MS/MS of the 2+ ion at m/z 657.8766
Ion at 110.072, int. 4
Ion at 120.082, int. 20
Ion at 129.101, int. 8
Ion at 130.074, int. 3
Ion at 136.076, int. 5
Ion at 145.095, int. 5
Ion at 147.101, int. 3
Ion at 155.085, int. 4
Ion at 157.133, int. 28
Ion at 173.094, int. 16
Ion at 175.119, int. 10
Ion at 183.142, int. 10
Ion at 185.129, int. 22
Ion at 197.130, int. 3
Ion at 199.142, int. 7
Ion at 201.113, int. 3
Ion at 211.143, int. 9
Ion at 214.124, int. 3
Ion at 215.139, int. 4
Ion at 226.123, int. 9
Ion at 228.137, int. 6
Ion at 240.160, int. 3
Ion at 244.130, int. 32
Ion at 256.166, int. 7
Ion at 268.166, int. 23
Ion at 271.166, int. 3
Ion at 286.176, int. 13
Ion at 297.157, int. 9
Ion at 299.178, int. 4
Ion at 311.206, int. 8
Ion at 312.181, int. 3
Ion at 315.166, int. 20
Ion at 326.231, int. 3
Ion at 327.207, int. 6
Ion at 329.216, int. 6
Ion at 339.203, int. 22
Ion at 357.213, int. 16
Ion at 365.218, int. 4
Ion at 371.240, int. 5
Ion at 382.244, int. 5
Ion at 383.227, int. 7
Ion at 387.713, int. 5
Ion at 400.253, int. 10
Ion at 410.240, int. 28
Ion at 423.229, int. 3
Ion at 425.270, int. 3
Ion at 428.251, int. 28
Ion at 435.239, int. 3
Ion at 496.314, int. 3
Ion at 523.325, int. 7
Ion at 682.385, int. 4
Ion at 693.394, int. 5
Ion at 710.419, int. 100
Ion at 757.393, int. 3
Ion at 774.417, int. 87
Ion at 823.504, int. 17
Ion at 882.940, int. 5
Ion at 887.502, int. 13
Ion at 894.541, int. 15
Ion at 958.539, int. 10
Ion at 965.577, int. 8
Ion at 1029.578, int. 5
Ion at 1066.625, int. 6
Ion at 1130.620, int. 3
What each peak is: 157.133 = a2, 173.094 = internal-TA, 175.119 = y1, 185.129 = b2, 197.130 = internal-LT-H2O, 211.143 = internal-IP, 215.139 = internal-LT, 244.130 = internal-TAA, 256.166 = internal-AAI, 268.166 = b3-H2O, 286.176 = b3, 329.216 = a4, 339.203 = b4-H2O, 357.213 = b4, 371.240 = y3-CH4SO, 387.713 = y6++, 400.253 = a5, 410.240 = b5-H2O, 428.251 = b5, 435.239 = y3, 523.325 = b6-H2O, 710.419 = y6-CH4SO, 757.393 = y6-NH3, 774.417 = y6, 823.504 = y7-CH4SO, 887.502 = y7, 894.541 = y8-CH4SO, 958.539 = y8, 965.577 = y9-CH4SO, 1029.578 = y9, 1066.625 = y10-CH4SO, 1130.620 = y10
Sequence: ALTAAIPLEM(+15.99)IR - 0.99
Chemical formula: C58H103N15O17S
Intensity explained: 75%
Bond coverage: 7 of 11
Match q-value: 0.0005
Measured neutral mass: 1313.739 Da

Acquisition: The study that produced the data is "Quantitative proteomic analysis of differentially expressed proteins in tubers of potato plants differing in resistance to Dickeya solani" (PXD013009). Material from Solanum tuberosum was analysed. Recorded for this sample: material: tuber tissue. Digestion: trypsin. The mass spectrometer was Q Exactive.